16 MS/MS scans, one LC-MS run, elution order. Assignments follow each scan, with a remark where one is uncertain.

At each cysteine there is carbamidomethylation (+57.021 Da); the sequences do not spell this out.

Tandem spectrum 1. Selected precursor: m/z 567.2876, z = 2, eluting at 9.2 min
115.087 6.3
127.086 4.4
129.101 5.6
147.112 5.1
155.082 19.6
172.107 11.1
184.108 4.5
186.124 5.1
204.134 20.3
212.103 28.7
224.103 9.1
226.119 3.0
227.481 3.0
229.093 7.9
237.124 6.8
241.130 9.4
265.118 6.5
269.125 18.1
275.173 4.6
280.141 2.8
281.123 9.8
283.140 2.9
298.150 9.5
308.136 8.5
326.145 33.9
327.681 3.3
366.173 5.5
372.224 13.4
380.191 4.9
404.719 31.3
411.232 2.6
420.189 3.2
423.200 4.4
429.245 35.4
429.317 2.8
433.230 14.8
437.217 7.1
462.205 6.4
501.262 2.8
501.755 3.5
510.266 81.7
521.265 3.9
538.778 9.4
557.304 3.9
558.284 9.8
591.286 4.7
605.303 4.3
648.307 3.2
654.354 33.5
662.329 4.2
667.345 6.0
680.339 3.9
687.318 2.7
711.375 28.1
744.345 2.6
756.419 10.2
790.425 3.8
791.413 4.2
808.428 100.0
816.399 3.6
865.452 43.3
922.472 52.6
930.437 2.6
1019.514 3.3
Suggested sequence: GGPGGPGPQGPAGK, 99%
Error: -1.7 ppm; Intensity explained: 84%
Fragment annotation:
* 127.086 = internal-GP-CO
* 129.101 = y1-H2O
* 147.112 = y1
* 155.082 = internal-GP
* 184.108 = a3
* 186.124 = y2-H2O
* 204.134 = y2
* 212.103 = b3
* 226.119 = internal-PQ
* 241.130 = a4
* 269.125 = b4
* 275.173 = y3
* 283.140 = internal-GPQ
* 298.150 = a5
* 308.136 = b5-H2O
* 326.145 = b5
* 327.681 = y7^2
* 372.224 = y4
* 380.191 = internal-PGPQ
* 404.719 = y9^2
* 423.200 = b6
* 429.245 = y5
* 433.230 = y10^2
* 437.217 = internal-PGPQG
* 462.205 = b7-H2O
* 501.755 = y12-NH3^2
* 510.266 = y12^2
* 538.778 = y13^2
* 557.304 = y6
* 558.284 = precursor-H2O^2
* 654.354 = y7
* 687.318 = b9-H2O
* 711.375 = y8
* 744.345 = b10-H2O
* 791.413 = y9-NH3
* 808.428 = y9
* 865.452 = y10
* 922.472 = y11
* 930.437 = b12
* 1019.514 = y12

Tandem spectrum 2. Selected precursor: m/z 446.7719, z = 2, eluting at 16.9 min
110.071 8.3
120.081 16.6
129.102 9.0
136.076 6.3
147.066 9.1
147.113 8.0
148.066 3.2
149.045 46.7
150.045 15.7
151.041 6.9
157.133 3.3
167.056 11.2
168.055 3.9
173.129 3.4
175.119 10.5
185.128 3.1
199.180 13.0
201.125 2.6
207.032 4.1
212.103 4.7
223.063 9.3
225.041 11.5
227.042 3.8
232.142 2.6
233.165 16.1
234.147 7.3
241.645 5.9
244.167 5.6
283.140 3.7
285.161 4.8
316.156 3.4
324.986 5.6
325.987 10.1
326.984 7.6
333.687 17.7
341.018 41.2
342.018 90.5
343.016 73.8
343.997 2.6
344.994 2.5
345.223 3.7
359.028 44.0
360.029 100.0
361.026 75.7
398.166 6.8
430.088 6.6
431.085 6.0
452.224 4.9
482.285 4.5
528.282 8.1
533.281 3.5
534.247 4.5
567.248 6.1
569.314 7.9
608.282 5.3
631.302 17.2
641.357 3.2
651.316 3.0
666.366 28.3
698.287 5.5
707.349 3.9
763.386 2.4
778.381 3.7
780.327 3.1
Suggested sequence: LLPSHLGR, 90%
Error: +0.2 ppm; Intensity explained: 12%
Fragment annotation:
* 110.071 = H immonium
* 175.119 = y1
* 199.180 = a2
* 232.142 = y2
* 241.645 = y4^2
* 285.161 = y5^2
* 333.687 = y6^2
* 345.223 = y3
* 482.285 = y4
* 569.314 = y5
* 666.366 = y6

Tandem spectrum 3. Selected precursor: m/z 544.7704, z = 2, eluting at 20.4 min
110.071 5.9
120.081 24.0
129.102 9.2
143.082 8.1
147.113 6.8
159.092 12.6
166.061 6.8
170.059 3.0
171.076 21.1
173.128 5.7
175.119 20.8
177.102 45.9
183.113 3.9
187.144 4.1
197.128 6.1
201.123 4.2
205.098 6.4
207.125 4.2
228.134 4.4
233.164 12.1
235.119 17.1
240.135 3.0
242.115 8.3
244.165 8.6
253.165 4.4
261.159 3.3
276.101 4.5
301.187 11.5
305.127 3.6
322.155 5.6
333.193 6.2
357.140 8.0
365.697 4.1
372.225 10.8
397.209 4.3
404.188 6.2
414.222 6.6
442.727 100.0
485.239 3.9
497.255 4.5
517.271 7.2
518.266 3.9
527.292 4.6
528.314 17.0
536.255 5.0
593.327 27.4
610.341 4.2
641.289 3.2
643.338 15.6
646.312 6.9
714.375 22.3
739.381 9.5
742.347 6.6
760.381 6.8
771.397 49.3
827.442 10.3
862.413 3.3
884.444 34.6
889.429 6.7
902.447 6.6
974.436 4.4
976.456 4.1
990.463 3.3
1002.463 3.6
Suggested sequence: WYELGHQR, 98%
Error: +5.8 ppm; Intensity explained: 30%
Fragment annotation:
* 110.071 = H immonium
* 159.092 = W immonium
* 175.119 = y1
* 322.155 = a2
* 442.727 = y7-H2O^2
* 497.255 = y4
* 536.255 = precursor-NH3^2
* 610.341 = y5
* 739.381 = y6
* 884.444 = y7-H2O
* 902.447 = y7

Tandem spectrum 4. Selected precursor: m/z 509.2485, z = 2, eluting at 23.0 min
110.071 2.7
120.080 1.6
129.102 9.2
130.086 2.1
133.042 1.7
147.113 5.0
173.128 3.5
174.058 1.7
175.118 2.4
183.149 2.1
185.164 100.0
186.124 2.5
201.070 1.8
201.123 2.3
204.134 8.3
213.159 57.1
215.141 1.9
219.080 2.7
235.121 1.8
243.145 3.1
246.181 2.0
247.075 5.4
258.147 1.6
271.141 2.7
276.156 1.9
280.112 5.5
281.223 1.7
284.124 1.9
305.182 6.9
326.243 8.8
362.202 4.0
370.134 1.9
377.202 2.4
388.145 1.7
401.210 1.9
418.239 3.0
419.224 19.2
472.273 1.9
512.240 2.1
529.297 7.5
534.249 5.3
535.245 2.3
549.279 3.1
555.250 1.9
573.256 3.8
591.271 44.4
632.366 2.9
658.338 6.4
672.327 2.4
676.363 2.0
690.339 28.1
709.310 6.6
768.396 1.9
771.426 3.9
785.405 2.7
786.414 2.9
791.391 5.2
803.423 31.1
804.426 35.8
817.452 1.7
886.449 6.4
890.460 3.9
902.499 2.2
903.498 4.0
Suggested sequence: MDIEGPEVK, 90%
Error: -2.4 ppm; Intensity explained: 10%
Fragment annotation:
* 129.102 = y1-H2O
* 130.086 = y1-NH3
* 147.113 = y1
* 219.080 = a2
* 246.181 = y2
* 247.075 = b2
* 472.273 = y4
* 529.297 = y5
* 658.338 = y6
* 771.426 = y7
* 886.449 = y8
Likely also present: KVDWLTEK (2+, m/z 509.78): y2 276.156, y3 377.202, y5 676.363, y6 791.391, y7 890.460

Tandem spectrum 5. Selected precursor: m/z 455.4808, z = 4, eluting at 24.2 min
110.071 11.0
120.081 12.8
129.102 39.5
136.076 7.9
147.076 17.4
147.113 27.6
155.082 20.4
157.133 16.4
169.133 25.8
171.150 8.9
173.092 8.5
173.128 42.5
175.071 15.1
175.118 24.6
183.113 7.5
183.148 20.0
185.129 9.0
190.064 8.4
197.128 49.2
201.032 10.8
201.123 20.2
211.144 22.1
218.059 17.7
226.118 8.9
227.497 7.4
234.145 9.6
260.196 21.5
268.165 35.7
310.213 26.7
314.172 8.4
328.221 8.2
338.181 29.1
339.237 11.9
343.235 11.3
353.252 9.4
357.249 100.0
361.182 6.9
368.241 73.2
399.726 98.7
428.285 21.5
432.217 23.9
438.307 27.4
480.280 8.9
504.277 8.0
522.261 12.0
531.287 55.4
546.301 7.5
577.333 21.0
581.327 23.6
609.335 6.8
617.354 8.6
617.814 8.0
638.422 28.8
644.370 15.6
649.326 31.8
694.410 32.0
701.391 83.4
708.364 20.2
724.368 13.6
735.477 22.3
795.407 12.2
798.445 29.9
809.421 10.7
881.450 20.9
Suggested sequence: GEHVALANWQNHSSLR, 45% / something else, 55%
Fragment annotation:
* 110.071 = H immonium
* 175.118 = y1
* 581.327 = y5-H2O
* 881.450 = y15^2
Likely also present: LPGIVAEGR (2+, m/z 456.27): b2 211.144, b3 268.165, y3 361.182, y4 432.217, y5 531.287, y6 644.370, y7 701.391, y8 798.445

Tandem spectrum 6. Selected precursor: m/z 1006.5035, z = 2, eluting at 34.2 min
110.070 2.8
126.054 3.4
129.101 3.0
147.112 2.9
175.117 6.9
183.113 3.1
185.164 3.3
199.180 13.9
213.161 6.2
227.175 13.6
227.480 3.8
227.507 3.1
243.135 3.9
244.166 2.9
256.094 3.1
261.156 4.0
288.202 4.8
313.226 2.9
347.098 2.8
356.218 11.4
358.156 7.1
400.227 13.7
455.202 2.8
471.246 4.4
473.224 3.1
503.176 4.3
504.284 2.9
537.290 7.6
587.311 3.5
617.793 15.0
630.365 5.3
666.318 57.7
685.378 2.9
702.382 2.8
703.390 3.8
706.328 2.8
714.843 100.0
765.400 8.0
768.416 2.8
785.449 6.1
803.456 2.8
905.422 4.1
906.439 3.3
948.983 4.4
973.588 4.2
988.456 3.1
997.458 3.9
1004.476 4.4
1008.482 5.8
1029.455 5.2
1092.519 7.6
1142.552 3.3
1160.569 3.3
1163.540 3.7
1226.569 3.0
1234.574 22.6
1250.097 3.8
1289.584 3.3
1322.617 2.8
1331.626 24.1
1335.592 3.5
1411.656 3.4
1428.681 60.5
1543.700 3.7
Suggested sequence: LLELDPPPEQDVEHPGAR, 99%
Error: -4.3 ppm; Intensity explained: 70%
Fragment annotation:
* 110.070 = H immonium
* 175.117 = y1
* 199.180 = a2
* 227.175 = b2
* 243.135 = internal-LE
* 356.218 = b3
* 400.227 = y4
* 471.246 = internal-LELD
* 537.290 = y5
* 617.793 = y11^2
* 666.318 = y12^2
* 706.328 = y13-NH3^2
* 714.843 = y13^2
* 765.400 = y7
* 1008.482 = y9
* 1234.574 = y11
* 1331.626 = y12
* 1411.656 = y13-NH3
* 1428.681 = y13
* 1543.700 = y14

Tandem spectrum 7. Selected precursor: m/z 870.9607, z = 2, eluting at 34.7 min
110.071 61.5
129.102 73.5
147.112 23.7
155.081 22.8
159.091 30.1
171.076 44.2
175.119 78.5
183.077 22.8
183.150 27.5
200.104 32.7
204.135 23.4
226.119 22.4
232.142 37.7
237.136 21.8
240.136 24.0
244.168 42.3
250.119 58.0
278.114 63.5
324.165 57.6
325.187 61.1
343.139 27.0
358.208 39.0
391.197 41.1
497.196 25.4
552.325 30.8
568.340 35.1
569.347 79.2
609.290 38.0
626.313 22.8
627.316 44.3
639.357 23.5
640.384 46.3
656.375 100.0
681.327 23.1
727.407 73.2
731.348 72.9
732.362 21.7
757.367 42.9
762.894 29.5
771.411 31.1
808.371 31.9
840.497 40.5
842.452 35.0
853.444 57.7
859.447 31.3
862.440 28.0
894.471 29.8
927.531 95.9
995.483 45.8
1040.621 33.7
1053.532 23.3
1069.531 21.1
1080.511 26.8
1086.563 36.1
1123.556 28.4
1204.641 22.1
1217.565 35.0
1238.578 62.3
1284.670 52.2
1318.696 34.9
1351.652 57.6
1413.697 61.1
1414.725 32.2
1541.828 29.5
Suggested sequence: AQKEDELSLAPGDVIR, 99%
Error: +0.8 ppm; Intensity explained: 29%
Fragment annotation:
* 175.119 = y1
* 183.077 = b2-NH3
* 200.104 = b2
* 226.119 = internal-APG
* 639.357 = y6-NH3
* 656.375 = y6
* 727.407 = y7
* 762.894 = y14-NH3^2
* 771.411 = y14^2
* 840.497 = y8
* 862.440 = precursor-NH3^2
* 927.531 = y9
* 1040.621 = y10
* 1284.670 = y12
* 1413.697 = y13
* 1541.828 = y14

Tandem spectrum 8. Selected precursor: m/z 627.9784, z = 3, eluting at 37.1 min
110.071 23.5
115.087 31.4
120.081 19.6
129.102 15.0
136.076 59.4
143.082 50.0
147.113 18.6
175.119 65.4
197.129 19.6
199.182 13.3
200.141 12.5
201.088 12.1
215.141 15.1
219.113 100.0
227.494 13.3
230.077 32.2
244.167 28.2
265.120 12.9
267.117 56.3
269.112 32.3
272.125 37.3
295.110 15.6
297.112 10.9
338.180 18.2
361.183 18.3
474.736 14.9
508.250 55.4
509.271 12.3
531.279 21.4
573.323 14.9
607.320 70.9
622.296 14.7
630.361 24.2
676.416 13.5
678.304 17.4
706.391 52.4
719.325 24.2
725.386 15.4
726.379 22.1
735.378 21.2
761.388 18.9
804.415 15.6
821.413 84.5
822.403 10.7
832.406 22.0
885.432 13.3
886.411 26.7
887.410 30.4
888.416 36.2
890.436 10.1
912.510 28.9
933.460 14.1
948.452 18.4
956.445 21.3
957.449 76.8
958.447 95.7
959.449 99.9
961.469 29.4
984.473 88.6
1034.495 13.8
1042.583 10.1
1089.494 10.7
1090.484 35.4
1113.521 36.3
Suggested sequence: EGHQVALLSGEMVVEQR, 90%
Error: -14.9 ppm; Intensity explained: 11%
Fragment annotation:
* 110.071 = H immonium
* 175.119 = y1
* 531.279 = y4
* 622.296 = b6
* 630.361 = y5
* 735.378 = b7
* 761.388 = y6
* 890.436 = y7
* 1034.495 = y9
Likely also present: AAEYDVVFGER (2+, m/z 628.30): b2 143.082, b3 272.125, y3 361.183, y4 508.250, y5 607.320, y6 706.391, y7 821.413, y8 984.473, y9 1113.521

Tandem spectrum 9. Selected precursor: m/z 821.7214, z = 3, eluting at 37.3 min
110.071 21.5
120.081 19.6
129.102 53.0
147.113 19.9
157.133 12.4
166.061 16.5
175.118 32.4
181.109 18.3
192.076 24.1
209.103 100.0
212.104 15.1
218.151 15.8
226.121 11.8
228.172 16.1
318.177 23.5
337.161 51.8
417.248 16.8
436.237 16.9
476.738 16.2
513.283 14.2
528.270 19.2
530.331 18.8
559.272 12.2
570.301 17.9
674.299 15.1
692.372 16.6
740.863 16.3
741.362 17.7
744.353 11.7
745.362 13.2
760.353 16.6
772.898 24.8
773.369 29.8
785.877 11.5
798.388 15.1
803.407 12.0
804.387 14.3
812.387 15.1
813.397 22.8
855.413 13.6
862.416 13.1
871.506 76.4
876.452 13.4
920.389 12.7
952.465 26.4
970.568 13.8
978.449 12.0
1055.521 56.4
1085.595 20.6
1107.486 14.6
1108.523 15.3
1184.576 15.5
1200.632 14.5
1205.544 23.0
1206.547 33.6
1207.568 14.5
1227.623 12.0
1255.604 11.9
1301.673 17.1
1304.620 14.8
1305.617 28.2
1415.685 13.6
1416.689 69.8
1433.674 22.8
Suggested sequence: ALPNGQDATDGPAAEPEHAFEGLR, 90%
Error: -1.6 ppm; Intensity explained: 19%
Fragment annotation:
* 110.071 = H immonium
* 120.081 = F immonium
* 157.133 = a2
* 175.118 = y1
* 528.270 = y9^2
* 692.372 = y6
* 740.863 = y14^2
* 741.362 = y14^2 13C
* 760.353 = y22^3
* 798.388 = y15^2
* 1055.521 = y9
* 1184.576 = y10
* 1255.604 = y11
Likely also present: VKDTDDVPMILVGNK (2+, m/z 822.44): y1 147.113, b2 228.172, y3 318.177, y4 417.248, y5 530.331, b5 559.272, b6 674.299, b7 773.369, y8 871.506, y9 970.568, y10 1085.595, y11 1200.632, b11 1227.623, y12 1301.673

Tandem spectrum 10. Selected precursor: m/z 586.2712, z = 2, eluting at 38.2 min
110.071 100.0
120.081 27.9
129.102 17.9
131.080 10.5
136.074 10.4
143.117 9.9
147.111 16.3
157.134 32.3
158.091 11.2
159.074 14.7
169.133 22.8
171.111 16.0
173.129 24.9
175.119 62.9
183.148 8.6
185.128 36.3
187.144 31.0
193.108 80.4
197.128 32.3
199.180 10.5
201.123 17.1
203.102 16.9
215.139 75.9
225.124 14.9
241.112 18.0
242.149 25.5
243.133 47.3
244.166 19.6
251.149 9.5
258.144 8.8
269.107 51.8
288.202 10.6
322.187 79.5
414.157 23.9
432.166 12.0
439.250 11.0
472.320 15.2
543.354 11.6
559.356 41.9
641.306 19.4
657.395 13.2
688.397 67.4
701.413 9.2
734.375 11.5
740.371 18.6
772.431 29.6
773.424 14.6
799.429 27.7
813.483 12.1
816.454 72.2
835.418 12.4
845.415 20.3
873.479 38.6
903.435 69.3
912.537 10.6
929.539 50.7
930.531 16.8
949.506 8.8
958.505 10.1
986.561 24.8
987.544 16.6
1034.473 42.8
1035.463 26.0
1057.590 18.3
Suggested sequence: HMYVFGDFR, 99%
Error: -0.2 ppm; Intensity explained: 31%
Fragment annotation:
* 110.071 = H immonium
* 120.081 = F immonium
* 136.074 = Y immonium
* 158.091 = y1-NH3
* 175.119 = y1
* 241.112 = a2
* 269.107 = b2
* 322.187 = y2
* 414.157 = b3-H2O
* 432.166 = b3
* 641.306 = y5
* 740.371 = y6
* 903.435 = y7
* 1034.473 = y8
Likely also present: IALTDNALIAR (2+, m/z 585.85): b2 185.128, y4 472.320, y7 772.431, y8 873.479, y9 986.561

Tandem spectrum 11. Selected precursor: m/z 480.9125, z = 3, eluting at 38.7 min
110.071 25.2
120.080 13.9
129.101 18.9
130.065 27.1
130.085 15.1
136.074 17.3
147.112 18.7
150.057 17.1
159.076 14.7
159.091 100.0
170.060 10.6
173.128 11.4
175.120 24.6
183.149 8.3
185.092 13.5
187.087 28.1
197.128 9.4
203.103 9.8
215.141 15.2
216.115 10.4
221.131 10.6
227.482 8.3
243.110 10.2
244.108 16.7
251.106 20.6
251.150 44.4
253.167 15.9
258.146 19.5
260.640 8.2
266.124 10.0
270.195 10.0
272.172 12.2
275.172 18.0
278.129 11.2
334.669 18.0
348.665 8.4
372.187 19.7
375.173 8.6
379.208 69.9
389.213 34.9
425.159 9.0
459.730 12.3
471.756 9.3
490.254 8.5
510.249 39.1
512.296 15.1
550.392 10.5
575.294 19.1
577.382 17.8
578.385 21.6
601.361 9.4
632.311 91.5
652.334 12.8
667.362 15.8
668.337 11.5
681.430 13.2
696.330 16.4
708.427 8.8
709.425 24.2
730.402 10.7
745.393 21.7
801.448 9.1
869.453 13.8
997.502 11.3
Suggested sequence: LHQMWLGWNQK, 99%
Error: +1.7 ppm; Intensity explained: 53%
Fragment annotation:
* 110.071 = H immonium
* 129.101 = y1-H2O
* 130.085 = y1-NH3
* 147.112 = y1
* 159.091 = W immonium
* 216.115 = internal-GW-CO
* 243.110 = internal-NQ
* 244.108 = internal-GW
* 251.150 = b2
* 258.146 = y2-NH3
* 266.124 = internal-HQ
* 275.172 = y2
* 348.665 = b5^2
* 372.187 = y3-NH3
* 379.208 = b3
* 389.213 = y3
* 510.249 = b4
* 575.294 = y4
* 632.311 = y5
* 668.337 = a5
* 696.330 = b5
* 745.393 = y6

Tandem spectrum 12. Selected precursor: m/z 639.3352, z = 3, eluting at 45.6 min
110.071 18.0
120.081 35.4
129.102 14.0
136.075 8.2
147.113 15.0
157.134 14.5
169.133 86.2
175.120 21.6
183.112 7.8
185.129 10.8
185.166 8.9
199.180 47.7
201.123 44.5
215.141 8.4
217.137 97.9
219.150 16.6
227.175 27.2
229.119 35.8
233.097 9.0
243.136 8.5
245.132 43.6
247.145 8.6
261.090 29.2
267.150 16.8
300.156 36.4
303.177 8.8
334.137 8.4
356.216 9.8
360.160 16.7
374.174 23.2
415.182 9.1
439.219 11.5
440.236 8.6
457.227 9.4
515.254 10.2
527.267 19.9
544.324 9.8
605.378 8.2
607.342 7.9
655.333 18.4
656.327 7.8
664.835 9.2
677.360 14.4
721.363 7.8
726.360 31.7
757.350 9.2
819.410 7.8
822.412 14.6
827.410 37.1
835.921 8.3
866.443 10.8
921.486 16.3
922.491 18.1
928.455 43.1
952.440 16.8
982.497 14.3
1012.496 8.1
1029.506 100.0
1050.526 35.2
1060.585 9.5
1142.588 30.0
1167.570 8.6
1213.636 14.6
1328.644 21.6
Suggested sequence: LADLEDALQKAKQDMAR, 90%
Error: +0.2 ppm; Intensity explained: 11%
Fragment annotation:
* 157.134 = a2
* 175.120 = y1
* 185.129 = b2
* 300.156 = b3
* 819.410 = y7
* 827.410 = b15-NH3^2
* 835.921 = b15^2
* 866.443 = y15^2

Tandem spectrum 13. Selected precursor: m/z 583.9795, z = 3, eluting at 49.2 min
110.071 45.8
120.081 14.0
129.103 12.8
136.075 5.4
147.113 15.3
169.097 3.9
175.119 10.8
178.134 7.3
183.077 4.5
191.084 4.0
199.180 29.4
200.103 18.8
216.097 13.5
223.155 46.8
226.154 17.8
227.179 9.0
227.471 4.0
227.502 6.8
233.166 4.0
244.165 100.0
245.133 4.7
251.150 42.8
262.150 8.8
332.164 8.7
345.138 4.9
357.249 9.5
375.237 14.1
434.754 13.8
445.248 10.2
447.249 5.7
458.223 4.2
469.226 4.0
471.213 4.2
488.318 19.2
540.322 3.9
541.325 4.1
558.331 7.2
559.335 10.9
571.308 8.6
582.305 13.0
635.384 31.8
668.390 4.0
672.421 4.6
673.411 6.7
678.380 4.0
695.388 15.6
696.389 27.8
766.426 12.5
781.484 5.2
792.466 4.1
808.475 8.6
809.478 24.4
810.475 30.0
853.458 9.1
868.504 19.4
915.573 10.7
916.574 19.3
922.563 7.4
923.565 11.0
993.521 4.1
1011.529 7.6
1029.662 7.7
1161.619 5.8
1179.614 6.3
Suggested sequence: IISQEPAGTSMFLLSR, 99%
Error: +2.0 ppm; Intensity explained: 22%
Fragment annotation:
* 120.081 = F immonium
* 175.119 = y1
* 199.180 = a2
* 262.150 = y2
* 345.138 = internal-SQE
* 375.237 = y3
* 458.223 = internal-ISQE
* 488.318 = y4
* 571.308 = b5
* 635.384 = y5
* 766.426 = y6
* 853.458 = y7
* 993.521 = y9-H2O
* 1011.529 = y9
* 1161.619 = y11-H2O
* 1179.614 = y11
Likely also present: HLSMLILLPK (2+, m/z 582.86): y1 147.113, y2 244.165, b2 251.150, y3 357.249, b5 582.305, b6 695.388, b7 808.475

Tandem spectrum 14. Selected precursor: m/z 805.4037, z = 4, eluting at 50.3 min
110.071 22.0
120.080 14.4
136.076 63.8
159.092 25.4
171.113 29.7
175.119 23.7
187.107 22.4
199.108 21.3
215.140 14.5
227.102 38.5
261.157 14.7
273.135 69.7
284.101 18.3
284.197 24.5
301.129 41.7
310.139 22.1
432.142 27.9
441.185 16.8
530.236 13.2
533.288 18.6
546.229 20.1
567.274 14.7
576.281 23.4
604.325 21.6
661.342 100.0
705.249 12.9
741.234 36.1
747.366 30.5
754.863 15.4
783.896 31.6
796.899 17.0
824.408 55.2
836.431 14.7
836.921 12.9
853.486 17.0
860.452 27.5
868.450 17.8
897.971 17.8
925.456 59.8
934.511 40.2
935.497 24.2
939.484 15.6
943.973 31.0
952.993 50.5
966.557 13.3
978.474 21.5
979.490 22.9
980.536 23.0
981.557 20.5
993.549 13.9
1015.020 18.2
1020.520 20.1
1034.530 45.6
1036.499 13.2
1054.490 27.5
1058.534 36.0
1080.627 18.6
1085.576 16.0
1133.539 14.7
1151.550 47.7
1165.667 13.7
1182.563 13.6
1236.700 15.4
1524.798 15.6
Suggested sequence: VALLGGSHGGFLSCHLIGQYPETYGACVVR, 90%
Error: +1.7 ppm; Intensity explained: 47%
Fragment annotation:
* 110.071 = H immonium
* 120.080 = F immonium
* 136.076 = Y immonium
* 171.113 = b2
* 175.119 = y1
* 199.108 = internal-PE-CO
* 227.102 = internal-PE
* 284.197 = b3
* 533.288 = y4
* 567.274 = y10-H2O^2
* 576.281 = y10^2
* 604.325 = y5
* 661.342 = y6
* 747.366 = b15^2
* 824.408 = y7
* 860.452 = b17^2
* 925.456 = y8
* 952.993 = b19^2
* 1034.530 = b20^2
* 1036.499 = y9-H2O
* 1054.490 = y9
* 1133.539 = y10-H2O
* 1151.550 = y10
Likely also present: NWSAAGSAFCQAAQLHLQLQSK (3+, m/z 806.07): b2 301.129, b5 530.236, y7 853.486, y10 1165.667, y11 1236.700, y13 1524.798

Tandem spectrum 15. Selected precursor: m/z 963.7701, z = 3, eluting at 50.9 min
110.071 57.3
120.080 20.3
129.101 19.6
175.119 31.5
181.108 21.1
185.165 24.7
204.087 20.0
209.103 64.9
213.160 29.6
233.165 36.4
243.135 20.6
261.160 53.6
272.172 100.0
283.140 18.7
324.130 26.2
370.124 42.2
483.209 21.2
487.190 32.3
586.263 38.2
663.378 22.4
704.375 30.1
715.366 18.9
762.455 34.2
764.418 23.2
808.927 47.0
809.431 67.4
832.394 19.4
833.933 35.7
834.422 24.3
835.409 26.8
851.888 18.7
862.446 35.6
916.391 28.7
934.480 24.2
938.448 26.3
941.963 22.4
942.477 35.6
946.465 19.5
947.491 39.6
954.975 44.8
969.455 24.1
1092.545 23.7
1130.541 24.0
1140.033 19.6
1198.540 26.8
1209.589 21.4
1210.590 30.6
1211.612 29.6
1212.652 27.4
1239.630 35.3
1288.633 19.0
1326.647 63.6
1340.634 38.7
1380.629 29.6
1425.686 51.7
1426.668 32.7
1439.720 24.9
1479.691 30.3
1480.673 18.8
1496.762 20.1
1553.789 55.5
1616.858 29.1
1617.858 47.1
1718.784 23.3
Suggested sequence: [-17.0265]-QEELESTDVGVQGGAFEGTHMGPFVER, 90%
Error: -1.3 ppm; Intensity explained: 16%
Fragment annotation:
* 110.071 = H immonium
* 120.080 = F immonium
* 175.119 = y1
* 370.124 = b3
* 483.209 = b4
* 704.375 = y6
* 835.409 = y7
* 851.888 = y16-NH3^2
* 938.448 = y18^2
* 1130.541 = y10
* 1380.629 = y26-H2O^2

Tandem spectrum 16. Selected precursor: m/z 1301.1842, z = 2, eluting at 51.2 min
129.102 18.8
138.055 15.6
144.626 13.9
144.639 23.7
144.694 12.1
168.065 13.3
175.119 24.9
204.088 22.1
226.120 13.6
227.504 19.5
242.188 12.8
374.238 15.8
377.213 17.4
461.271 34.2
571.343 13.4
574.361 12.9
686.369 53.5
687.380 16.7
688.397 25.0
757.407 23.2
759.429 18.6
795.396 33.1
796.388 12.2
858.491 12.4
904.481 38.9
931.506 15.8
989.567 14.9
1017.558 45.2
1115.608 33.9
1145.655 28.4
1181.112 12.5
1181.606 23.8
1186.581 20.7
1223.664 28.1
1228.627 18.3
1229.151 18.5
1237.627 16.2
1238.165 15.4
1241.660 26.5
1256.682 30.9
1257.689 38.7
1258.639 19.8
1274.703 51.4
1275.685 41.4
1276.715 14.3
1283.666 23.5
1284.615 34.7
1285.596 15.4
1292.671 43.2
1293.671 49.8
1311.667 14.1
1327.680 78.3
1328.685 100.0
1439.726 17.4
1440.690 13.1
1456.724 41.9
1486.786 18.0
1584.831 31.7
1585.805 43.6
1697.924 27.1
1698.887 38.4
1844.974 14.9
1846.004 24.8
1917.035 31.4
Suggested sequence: KISELDAFLKEPDLNEANLSNLK, 99%
Error: -6.1 ppm; Intensity explained: 53%
Fragment annotation:
* 129.102 = y1-H2O
* 242.188 = b2
* 374.238 = y3
* 461.271 = y4
* 571.343 = b5
* 574.361 = y5
* 686.369 = b6
* 688.397 = y6
* 757.407 = b7
* 759.429 = y7
* 904.481 = b8
* 989.567 = a9
* 1017.558 = b9
* 1115.608 = y10
* 1145.655 = b10
* 1228.627 = y22-NH3^2
* 1256.682 = b11-H2O
* 1257.689 = b11-NH3
* 1274.703 = b11
* 1292.671 = precursor-NH3^2
* 1327.680 = y12
* 1328.685 = y12 13C
* 1439.726 = y13-NH3
* 1456.724 = y13
* 1486.786 = b13
* 1584.831 = y14
* 1697.924 = y15
* 1844.974 = y16

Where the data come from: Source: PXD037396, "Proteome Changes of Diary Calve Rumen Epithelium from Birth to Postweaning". Sample source (organism): Bos taurus. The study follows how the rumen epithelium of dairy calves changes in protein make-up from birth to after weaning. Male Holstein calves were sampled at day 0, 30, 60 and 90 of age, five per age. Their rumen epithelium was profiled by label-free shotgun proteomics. Recorded for this sample: strain: Holstein; material: rumen epithelium. Digestion protease: trypsin. Fragmentation: HCD; instrument: Q Exactive HF.